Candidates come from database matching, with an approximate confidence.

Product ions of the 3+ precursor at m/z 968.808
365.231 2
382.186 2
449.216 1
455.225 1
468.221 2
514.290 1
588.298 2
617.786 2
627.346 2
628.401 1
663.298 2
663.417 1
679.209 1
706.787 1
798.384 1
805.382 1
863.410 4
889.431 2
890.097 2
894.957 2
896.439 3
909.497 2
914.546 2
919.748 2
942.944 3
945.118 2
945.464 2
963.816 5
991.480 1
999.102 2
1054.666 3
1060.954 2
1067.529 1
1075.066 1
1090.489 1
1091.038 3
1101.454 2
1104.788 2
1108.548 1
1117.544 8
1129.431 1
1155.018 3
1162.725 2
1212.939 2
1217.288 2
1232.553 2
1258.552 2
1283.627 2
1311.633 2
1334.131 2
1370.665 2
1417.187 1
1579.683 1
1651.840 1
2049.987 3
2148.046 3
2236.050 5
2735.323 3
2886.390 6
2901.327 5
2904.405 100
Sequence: APAVGQFWHVTDLHLDPTYHITDDR - tentative
Labelled peaks: 1117.544 -> y9, 1232.553 -> y10, 798.384 -> y13++, 1283.627 -> y21++, 1417.187 -> y24++, 1108.548 -> y18-H2O++, 2904.405 -> prec

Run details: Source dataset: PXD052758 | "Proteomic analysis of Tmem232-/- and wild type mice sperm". Species: Mus musculus. Sample details: material: sperm from caudal epididymis; time: 8 weeks old; multiplexed genotypes: Tmem232 knockout and wild type. The digest was prepared with trypsin. Measured on timsTOF Pro. Peaks come from MaxQuant's processed lists, in which most multiply charged fragments are given as 1+.